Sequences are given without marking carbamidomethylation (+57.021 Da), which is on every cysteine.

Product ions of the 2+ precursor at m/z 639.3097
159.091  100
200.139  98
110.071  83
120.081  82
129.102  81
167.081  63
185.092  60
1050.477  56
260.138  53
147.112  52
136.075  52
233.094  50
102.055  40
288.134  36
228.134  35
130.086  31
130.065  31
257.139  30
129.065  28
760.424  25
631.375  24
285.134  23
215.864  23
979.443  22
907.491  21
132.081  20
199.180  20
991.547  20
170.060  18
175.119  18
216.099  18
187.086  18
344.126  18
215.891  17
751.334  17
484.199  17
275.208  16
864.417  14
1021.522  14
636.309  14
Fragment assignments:
a2: 200.139
imm(F): 120.081
y9: 1050.477
imm(E): 102.055
b2: 228.134
y8: 979.443
y1: 175.119
y6: 751.334
y7: 864.417
y5: 636.309
Possible sequences: {"NIADLDEFANR": 0.99}
Modified residues: none | Elemental formula: C54H84N16O20 | Calculated mass: 1276.6048 Da | Share of listed intensity explained: 27% | Precursor neutral mass: 1276.605 Da

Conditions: Digested with trypsin. Fragmentation was carried out by HCD, with Q Exactive HF-X as the instrument.